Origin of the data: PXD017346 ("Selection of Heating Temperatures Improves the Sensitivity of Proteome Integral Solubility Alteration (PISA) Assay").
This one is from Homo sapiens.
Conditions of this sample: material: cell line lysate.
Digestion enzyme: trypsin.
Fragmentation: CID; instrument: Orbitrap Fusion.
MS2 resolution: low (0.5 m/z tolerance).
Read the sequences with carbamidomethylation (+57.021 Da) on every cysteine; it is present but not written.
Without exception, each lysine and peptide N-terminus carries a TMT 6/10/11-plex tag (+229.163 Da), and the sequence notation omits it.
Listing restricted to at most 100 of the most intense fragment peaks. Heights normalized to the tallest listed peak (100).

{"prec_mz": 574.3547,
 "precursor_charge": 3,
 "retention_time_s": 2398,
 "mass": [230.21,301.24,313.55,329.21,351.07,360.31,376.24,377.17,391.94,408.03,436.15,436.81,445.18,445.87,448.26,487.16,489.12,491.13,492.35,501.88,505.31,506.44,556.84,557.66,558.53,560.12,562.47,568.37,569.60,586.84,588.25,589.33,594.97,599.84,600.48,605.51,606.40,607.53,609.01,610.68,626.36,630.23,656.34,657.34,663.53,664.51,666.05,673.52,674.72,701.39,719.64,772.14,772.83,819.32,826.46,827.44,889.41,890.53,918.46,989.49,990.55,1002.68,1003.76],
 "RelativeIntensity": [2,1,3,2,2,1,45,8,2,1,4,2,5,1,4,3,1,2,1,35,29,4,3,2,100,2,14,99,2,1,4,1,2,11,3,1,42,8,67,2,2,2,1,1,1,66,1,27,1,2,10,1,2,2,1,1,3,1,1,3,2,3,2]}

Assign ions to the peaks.
376.24: y1, 505.31: y2, 606.40: y3, 719.64: y4, 889.41: b7, 445.18: b7++, 1002.68: b8, 501.88: b8++, 558.53: b9++, 609.01: b10++, 673.52: b11++, 588.25: y3-H2O, 599.84: b10-H2O++, 664.51: b11-H2O++, 568.37: precursor-H2O+++, 377.17: y1 13C, 506.44: y2 13C, 589.33: y3-H2O 13C, 607.53: y3 13C, 890.53: b7 13C, 1003.76: b8 13C

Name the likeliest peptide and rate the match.
SISITSALLTEK
Assignment confidence: firm

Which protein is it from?
CAP-Gly domain-containing linker protein 1 (CLIP1, P30622), residues 1234 to 1245.

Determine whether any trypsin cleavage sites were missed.
No site was missed.